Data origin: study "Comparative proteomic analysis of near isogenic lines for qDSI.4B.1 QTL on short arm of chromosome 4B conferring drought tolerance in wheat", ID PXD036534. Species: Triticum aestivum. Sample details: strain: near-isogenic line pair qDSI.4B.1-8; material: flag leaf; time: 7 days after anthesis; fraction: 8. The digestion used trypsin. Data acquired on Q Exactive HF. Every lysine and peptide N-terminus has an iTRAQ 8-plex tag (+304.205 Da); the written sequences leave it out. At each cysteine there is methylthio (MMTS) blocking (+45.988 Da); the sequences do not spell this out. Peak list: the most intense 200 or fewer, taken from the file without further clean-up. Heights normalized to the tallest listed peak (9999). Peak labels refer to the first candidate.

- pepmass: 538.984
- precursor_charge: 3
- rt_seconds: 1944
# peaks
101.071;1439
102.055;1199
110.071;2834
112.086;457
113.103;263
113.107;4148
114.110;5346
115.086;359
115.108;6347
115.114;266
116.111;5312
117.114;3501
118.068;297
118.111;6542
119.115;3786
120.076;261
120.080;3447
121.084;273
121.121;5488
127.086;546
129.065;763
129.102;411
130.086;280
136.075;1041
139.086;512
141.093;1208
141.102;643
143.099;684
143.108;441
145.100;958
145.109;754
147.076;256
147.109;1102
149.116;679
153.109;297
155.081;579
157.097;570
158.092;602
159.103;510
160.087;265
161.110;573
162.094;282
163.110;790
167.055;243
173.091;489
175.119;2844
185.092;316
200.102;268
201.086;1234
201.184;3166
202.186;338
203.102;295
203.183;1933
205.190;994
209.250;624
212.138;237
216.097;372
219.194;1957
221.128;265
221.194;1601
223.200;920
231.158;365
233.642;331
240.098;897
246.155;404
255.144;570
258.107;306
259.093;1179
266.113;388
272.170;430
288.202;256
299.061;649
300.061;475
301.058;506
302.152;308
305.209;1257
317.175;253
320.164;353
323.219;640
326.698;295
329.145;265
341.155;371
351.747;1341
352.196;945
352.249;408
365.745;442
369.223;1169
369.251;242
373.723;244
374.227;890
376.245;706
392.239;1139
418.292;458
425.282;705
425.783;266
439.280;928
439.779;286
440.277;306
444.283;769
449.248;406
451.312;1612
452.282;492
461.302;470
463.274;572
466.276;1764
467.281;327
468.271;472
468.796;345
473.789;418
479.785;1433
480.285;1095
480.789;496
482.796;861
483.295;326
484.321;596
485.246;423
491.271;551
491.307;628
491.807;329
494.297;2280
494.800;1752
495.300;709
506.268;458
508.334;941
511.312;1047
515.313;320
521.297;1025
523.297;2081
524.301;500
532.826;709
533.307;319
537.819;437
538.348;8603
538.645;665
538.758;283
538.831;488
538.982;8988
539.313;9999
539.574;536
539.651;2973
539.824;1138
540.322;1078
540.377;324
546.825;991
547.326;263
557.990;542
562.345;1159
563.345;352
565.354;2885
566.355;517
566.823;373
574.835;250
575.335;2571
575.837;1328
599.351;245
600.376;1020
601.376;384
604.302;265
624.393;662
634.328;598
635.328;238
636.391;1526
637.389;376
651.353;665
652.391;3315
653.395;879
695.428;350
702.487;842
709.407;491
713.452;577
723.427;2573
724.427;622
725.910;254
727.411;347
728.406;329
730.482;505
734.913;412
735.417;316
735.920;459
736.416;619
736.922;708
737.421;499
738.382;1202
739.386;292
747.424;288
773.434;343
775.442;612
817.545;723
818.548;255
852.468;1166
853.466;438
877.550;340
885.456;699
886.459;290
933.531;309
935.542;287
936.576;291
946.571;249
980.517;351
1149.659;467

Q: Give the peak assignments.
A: y1 +R at 175.119; y2 +P at 272.170; y3 +P at 369.223; y4 +P at 466.276; y4++ at 233.642; y5 +G at 523.297; y6 +Q at 651.353; y7 +S at 738.382; y8 +F at 885.456; b1++ +R at 231.158; b4 +VGI at 730.482; b4++ at 365.745; b5 +F at 877.550; b5++ at 439.280; b6++ +S at 482.796; b7++ +Q at 546.825; b8 +G at 1149.659; b8++ at 575.335; y1-NH3 at 158.092; y2-NH3 at 255.144; y3-NH3 at 352.196; y4-NH3 at 449.248; y5-NH3 at 506.268; y6-NH3 at 634.328; y9-H2O at 980.517; b3-NH3 at 600.376; b4-NH3 at 713.452; b6-H2O at 946.571; b6-H2O++ at 473.789; b8-NH3++ at 566.823; a4 at 702.487; p-NH3+++ at 533.307; p+++ at 538.982; imm Q at 101.071; imm R-NH3 at 112.086; cleaved tag at 305.209; tag reporter at 113.103; tag reporter at 113.107; tag reporter at 114.110; tag reporter at 115.108; tag reporter at 115.114; tag reporter at 116.111; tag reporter at 117.114; tag reporter at 118.111; tag reporter at 119.115; tag reporter at 121.121; b5++ iso1 at 439.779; b5++ iso2 at 440.277; y4 iso1 at 467.281; b6++ iso1 at 483.295; y5 iso1 at 524.301; p+++ iso1 at 539.313; p+++ iso2 at 539.651; b7++ iso1 at 547.326; b8++ iso1 at 575.837; b3-NH3 iso1 at 601.376; y6-NH3 iso1 at 635.328; y7 iso1 at 739.386; y8 iso1 at 886.459

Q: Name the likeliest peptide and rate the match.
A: RVGIFSQGPPPR
Estimated confidence: secure, 99%

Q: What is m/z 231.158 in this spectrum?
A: The peak at m/z 231.158 comes from b1++, that is, the first residue (R), charge 2+.

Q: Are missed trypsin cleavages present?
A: Number missed: 1, directly after R1.